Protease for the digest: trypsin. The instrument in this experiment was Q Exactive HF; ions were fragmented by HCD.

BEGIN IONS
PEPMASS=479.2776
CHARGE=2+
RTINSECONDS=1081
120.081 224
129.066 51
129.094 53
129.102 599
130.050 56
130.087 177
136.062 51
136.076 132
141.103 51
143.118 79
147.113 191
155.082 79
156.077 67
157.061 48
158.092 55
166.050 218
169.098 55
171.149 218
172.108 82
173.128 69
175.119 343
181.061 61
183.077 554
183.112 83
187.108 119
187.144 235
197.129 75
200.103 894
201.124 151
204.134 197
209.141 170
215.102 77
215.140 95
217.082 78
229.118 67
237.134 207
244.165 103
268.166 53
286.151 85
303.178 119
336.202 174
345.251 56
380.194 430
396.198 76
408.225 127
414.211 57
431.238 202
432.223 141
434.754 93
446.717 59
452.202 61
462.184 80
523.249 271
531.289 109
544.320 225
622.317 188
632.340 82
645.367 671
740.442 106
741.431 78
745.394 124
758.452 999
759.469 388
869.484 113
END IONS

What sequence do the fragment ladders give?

Converting the precursor at m/z 479.2776 (2+) to neutral mass gives 956.541 Da.

y-ion series, C-terminus onward, starting at 19.018 (water plus a proton):
y1 175.119: +156.101 = R
y2 303.178: +128.059 = Q
y3 431.238: +128.060 = Q
y4 544.320: +113.082 = L/I
y5 645.367: +101.047 = T
y6 758.452: +113.085 = L/I
Gap from the last y ion to MH+: 199.10 = perhaps A + Q (order unknown)

From these steps alone: [gap 199.10]LTLQQR. Mass does not tell L from I, so L stands for either.

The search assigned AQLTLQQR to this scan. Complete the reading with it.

199.10: AQ, 199.096 by calculation
Calculated mass 956.540 Da; observed 956.541 Da.

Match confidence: 99%
Interpreted peaks: 158.092 y1-NH3; 172.108 a2; 175.119 y1; 183.077 b2-NH3; 187.144 LT-CO internal; 197.129 LT-H2O internal; 200.103 b2; 215.140 LT internal; 286.151 y2-NH3; 303.178 y2; 414.211 y3-NH3; 431.238 y3; 434.754 y7-H2O(2+); 544.320 y4; 645.367 y5; 740.442 y6-H2O; 741.431 y6-NH3; 758.452 y6; 869.484 y7-NH3